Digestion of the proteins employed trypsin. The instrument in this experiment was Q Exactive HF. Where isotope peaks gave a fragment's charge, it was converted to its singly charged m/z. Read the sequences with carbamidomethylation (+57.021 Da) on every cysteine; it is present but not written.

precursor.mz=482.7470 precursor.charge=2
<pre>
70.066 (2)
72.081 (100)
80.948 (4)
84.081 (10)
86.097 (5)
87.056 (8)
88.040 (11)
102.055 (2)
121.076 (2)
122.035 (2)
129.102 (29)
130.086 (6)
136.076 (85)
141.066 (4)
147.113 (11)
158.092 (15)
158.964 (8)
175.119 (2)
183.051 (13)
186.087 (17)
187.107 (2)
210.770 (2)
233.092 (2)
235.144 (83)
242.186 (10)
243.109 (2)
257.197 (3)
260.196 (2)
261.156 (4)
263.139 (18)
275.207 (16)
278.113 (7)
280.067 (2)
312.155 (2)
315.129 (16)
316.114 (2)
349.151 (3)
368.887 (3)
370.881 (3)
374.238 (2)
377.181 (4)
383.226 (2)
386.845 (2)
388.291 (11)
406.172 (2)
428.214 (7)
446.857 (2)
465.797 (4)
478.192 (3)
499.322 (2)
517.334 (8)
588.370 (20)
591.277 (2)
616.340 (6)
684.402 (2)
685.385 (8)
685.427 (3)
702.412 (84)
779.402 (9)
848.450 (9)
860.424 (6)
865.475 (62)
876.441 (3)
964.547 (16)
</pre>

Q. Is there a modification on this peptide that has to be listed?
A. Nope.

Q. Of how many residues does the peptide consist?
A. Peptide length = 8 residues.

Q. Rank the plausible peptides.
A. NAYNQLNK
Match confidence: 99%

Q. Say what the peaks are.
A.
136.076 immonium Y
129.102 y1-H2O
186.087 b2
158.092 a2
147.113 y1
84.081 immonium K-NH3
779.402 y6
87.056 a1
616.340 y5
130.086 y1-NH3
86.097 immonium L/I
261.156 y2
349.151 b3
374.238 y3
406.172 internal YNQ

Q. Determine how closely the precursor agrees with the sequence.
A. Expected m/z 482.7460; deviation +2.1 ppm.